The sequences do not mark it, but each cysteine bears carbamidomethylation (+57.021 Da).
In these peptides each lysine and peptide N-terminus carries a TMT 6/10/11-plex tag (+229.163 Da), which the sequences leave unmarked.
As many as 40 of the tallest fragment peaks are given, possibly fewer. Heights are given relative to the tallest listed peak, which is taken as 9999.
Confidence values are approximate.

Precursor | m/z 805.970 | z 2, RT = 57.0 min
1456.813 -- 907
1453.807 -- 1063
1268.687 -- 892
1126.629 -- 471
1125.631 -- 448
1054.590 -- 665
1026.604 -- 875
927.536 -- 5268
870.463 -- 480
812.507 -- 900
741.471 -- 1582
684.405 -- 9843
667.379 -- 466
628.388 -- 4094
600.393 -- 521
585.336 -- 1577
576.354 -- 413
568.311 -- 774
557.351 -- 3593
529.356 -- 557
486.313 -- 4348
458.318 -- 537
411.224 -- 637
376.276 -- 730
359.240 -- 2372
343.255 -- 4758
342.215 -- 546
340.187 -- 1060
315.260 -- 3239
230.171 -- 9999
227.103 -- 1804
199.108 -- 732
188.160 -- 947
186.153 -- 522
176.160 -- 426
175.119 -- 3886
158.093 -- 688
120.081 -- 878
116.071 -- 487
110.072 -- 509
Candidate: LE(me)AALADVPELAR [fairly high, 90%]
Measured neutral mass: 1609.925 Da
Identified fragments: 158.093 [y(1)-17], 175.119 [y(1)], 199.108 [int. PE-28], 227.103 [int. PE], 230.171 [whole tag], 315.260 [a(1)], 340.187 [int. PEL], 342.215 [y(3)-17], 343.255 [b(1)], 359.240 [y(3)], 411.224 [int. PELA], 458.318 [a(2)], 486.313 [b(2)], 529.356 [a(3)], 557.351 [b(3)], 568.311 [y(5)-17], 585.336 [y(5)], 600.393 [a(4)], 628.388 [b(4)], 667.379 [y(6)-17], 684.405 [y(6)], 741.471 [b(5)], 812.507 [b(6)], 870.463 [y(8)], 927.536 [b(7)], 1026.604 [b(8)], 1054.590 [y(10)], 1125.631 [y(11)], 1126.629 [y(11)+i], 1268.687 [y(12)]

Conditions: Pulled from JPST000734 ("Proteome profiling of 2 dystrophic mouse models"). The sample comes from Mus musculus. Conditions of this sample: strain: C57BL/6 background; material: tibialis anterior muscle; health: mixed: healthy and Duchenne muscular dystrophy models; multiplexed genotypes: wild type, mdx, mdx52 (3 mice each); fraction: IEF fraction 39. Proteolytic enzyme: trypsin. Acquisition details: instrument Q Exactive, fragmentation HCD.